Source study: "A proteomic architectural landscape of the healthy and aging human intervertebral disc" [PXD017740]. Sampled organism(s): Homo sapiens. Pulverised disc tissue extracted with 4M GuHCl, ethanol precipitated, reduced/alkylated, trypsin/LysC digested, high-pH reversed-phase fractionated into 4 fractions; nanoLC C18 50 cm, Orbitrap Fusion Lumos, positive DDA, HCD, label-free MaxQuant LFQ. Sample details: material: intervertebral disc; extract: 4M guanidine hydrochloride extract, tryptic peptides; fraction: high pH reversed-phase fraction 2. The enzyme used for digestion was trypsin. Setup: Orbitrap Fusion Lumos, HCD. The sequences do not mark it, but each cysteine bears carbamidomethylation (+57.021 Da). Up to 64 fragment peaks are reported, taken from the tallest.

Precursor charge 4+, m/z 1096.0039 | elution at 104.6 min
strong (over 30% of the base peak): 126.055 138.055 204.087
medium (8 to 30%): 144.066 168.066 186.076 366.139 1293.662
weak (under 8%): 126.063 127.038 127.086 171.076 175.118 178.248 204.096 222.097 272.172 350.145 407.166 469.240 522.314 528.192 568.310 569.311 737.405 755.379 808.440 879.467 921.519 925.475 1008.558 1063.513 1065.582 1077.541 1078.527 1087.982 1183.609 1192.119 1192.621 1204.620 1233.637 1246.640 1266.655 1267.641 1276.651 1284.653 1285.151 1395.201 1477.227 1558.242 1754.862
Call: LGLSFNSISAVDNGSLANTPHLR plus an N-glycan near 1997 Da; its composition is open, taking the precursor as the M+1 isotope peak (prob. 90%)
Observed mass: 4379.986 Da
Peak annotations:
175.12	y1
522.31	y4
737.41	y6
808.44	y7
921.52	y8
1008.56	y9
1065.58	y10
1204.62	b12
1276.65	y12-H2O
138.06	HexNAc fragment oxonium
144.07	HexNAc fragment oxonium
168.07	HexNAc-2H2O oxonium
186.08	HexNAc-H2O oxonium
204.09	HexNAc oxonium
366.14	HexHexNAc oxonium
528.19	Hex2HexNAc oxonium
1192.12	Y0++
1293.66	Y1++
1395.20	Y2++
1192.62	Y0++ 13C